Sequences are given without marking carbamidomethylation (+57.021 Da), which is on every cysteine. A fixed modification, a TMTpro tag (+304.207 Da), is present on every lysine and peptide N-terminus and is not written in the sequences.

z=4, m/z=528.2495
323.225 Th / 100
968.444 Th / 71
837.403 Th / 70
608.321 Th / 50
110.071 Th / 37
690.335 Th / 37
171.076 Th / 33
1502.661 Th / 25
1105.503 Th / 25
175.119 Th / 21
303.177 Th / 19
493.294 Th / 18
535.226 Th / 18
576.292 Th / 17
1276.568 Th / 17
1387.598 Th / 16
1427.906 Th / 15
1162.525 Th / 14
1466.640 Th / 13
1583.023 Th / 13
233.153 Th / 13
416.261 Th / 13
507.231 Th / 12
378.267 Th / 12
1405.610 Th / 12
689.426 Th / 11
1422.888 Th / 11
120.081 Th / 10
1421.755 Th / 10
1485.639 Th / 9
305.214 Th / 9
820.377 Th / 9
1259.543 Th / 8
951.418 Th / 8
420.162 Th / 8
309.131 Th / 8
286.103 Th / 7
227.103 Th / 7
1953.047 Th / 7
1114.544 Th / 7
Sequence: STDPENGHMFNCIQR 99%
Modified residues: only the fixed ones
Calculated mass: 2108.9692 Da
Explained intensity: 67%
Bonds covered: 13 of 14
From protein: Microsomal glutathione S-transferase 3 (Mgst3, D4ADS4)
Organism: Rattus norvegicus
Neutral mass: 2108.969 Da
Peptide ends: one end was not made by the enzyme
Annotated peaks: y7 968.444; y6 837.403; b3 608.321; immonium H 110.071; y5 690.335; y12 1502.661; y8 1105.503; y1 175.119; y2 303.177; b2 493.294; int PENGH 535.226; y4 576.292; y10 1276.568; y11-H2O 1387.598; y9 1162.525; y3 416.261; y11 1405.610; immonium F 120.081; y12-NH3 1485.639; intact tag 305.214; y6-NH3 820.377; y10-NH3 1259.543; y7-NH3 951.418; int NGH 309.131; int PE 227.103

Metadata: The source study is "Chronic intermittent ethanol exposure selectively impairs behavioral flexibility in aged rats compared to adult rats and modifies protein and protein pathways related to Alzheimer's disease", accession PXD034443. Origin (species): Rattus norvegicus. Experimental condition: material: hippocampus; time: young adult (8 weeks old at start); tmt mix: ethanol gavage and water gavage rats; fraction: 18. The peptides result from digestion with trypsin. Run on Q Exactive HF.